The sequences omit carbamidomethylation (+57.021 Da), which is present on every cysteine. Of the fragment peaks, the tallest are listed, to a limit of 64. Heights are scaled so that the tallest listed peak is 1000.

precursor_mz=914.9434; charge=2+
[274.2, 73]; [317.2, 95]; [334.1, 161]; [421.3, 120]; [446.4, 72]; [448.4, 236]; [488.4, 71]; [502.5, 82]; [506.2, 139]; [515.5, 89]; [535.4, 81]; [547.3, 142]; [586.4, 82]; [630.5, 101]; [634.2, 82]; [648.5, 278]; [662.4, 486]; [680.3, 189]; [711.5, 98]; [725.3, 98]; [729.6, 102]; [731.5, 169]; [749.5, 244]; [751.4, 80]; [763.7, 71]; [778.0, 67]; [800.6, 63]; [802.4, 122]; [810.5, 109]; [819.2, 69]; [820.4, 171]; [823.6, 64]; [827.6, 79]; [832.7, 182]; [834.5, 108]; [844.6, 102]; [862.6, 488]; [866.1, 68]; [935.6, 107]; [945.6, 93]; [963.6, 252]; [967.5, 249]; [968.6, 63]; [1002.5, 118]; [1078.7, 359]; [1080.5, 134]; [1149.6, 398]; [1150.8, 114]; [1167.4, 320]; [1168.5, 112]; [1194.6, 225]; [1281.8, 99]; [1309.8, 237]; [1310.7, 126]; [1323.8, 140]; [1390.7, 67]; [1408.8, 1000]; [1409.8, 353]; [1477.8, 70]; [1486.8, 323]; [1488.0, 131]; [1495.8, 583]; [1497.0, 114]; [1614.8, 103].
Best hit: TLKYGVSITDACVSWE
ID confidence: 0.99
Alternative assignments: none
Chemical formula: C81H125N19O27S
Calculated mass: 1827.8713 Da
Bond coverage: 12 of 15
Organism: Schizosaccharomyces pombe
Precursor neutral mass: 1827.872 Da
Stretches of unproven order: T1-L2, G5-V6, W15-E16
Ions assigned:
[274.2, 73] "?"; [317.2, 95] "y2-NH3"; [334.1, 161] "y2"; [421.3, 120] "y3"; [446.4, 72] "?"; [448.4, 236] "?"; [488.4, 71] "b4-H2O"; [502.5, 82] "?"; [506.2, 139] "?"; [515.5, 89] "?"; [535.4, 81] "a5"; [547.3, 142] "?"; [586.4, 82] "?"; [630.5, 101] "?"; [634.2, 82] "?"; [648.5, 278] "?"; [662.4, 486] "b6"; [680.3, 189] "y5"; [711.5, 98] "?"; [725.3, 98] "?"; [729.6, 102] "?"; [731.5, 169] "b7-H2O"; [749.5, 244] "b7"; [751.4, 80] "y6"; [763.7, 71] "?"; [778.0, 67] "?"; [800.6, 63] "?"; [802.4, 122] "?"; [810.5, 109] "?"; [819.2, 69] "?"; [820.4, 171] "?"; [823.6, 64] "?"; [827.6, 79] "?"; [832.7, 182] "?"; [834.5, 108] "?"; [844.6, 102] "b8-H2O"; [862.6, 488] "b8"; [866.1, 68] "?"; [935.6, 107] "a9"; [945.6, 93] "b9-H2O"; [963.6, 252] "b9"; [967.5, 249] "y8"; [968.6, 63] "y8 isotope"; [1002.5, 118] "?"; [1078.7, 359] "b10"; [1080.5, 134] "y9"; [1149.6, 398] "b11"; [1150.8, 114] "?"; [1167.4, 320] "y10"; [1168.5, 112] "y10 isotope"; [1194.6, 225] "?"; [1281.8, 99] "?"; [1309.8, 237] "b12"; [1310.7, 126] "b12 isotope"; [1323.8, 140] "y12"; [1390.7, 67] "b13-H2O"; [1408.8, 1000] "b13"; [1409.8, 353] "b13 isotope"; [1477.8, 70] "b14-H2O"; [1486.8, 323] "y13"; [1488.0, 131] "?"; [1495.8, 583] "b14"; [1497.0, 114] "?"; [1614.8, 103] "y14".

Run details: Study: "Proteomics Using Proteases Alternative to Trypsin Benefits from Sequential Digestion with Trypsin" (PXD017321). The specimen is from Schizosaccharomyces pombe OY26. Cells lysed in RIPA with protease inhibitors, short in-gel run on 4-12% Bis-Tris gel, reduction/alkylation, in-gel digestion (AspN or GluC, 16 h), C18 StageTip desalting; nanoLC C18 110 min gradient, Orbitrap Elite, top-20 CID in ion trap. The digestion used Glu-C. Tandem mass spectra were obtained on LTQ Orbitrap Elite by means of CID fragmentation. Fragment masses are of low resolution, good to about 0.5 m/z.